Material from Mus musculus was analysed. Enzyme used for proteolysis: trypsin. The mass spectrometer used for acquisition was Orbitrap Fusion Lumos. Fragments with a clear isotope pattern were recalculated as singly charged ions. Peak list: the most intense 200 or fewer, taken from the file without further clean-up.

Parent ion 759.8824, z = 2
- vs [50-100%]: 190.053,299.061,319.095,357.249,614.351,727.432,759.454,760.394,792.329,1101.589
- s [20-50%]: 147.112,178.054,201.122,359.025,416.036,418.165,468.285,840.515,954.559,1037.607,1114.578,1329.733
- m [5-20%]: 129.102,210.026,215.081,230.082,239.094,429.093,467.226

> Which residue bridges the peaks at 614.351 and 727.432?
The spacing of 113.081 matches leucine or isoleucine (L/I), whose residue mass is 113.084.

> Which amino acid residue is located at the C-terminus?
Lysine (K).

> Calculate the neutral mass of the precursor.
Mass (neutral) 1517.750 Da, computed as (m/z − 1.00728) × 2.

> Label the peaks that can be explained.
147.112 (y1 +K), 357.249 (y3 +PI), 614.351 (y5 +EQ), 727.432 (y6 +I), 840.515 (y7 +L), 954.559 (y8 +N), 1101.589 (y9 +M[Oxidation]), 190.053 (b1 +[Acetyl]-M[Oxidation]), 319.095 (b2 +E), 418.165 (b3 +V), 792.329 (b6 +M[Oxidation]NL), 129.102 (y1-H2O), 468.285 (y4-NH3)

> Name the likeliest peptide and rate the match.
  [Acetyl]-M[Oxidation]EVM[Oxidation]NLIEQPIK (99%)

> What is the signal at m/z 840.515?
The annotation at m/z 840.515 is y7, which stands for the last 7 residues (LIEQPIK), charge 1+.

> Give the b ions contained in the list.
b1, b2, b3 and b6.

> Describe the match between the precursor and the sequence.
Calculation gives m/z 759.8808, hence an error of +2.2 ppm.